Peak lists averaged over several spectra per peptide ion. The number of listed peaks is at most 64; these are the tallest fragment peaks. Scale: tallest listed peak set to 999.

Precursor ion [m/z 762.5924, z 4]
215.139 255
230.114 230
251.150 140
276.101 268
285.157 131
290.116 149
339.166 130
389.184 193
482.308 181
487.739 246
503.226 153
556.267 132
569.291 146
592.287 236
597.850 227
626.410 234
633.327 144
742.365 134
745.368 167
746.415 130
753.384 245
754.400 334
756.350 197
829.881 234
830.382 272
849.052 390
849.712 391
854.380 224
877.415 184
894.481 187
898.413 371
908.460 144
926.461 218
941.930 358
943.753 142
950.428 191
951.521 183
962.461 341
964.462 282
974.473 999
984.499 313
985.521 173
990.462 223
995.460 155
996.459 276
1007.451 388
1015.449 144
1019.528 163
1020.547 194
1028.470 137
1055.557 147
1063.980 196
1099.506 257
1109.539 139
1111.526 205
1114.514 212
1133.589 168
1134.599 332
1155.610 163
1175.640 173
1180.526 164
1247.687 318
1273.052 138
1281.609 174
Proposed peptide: AM(+15.99)ANVGEMTLMSHFAEAEHPDGISGAMAR
Confidence in the match: fairly high
Chemical formula: C126H199N37O43S4
Explained intensity: 38%
Bond coverage: 14 of 28
Protein: Alanine racemase, catabolic (dadX, P29012)
Position in protein: 147-175
Taxon: Escherichia coli
Order taken from the database: A1-M2, N4-V5, G6-M8, A15-E18, D21-I23, S24-R29
Identified fragments:
ANV internal: 285.157
b3: 290.116
y10^2+: 487.739
b5: 503.226
y11^2+: 556.267
y6: 592.287
y8-NH3: 745.368
y15^2+: 756.350
y16^2+: 829.881
y16^2+ iso1: 830.382
y24^3+: 849.052
y9: 877.415
y17^2+: 898.413
y18^2+: 941.930
y27^3+: 943.753
y10: 974.473
y19^2+: 1007.451
y20^2+: 1063.980
y11: 1111.526
y21^2+: 1114.514
y24^2+: 1273.052

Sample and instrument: Species sampled: Escherichia coli. Fragmentation type: HCD.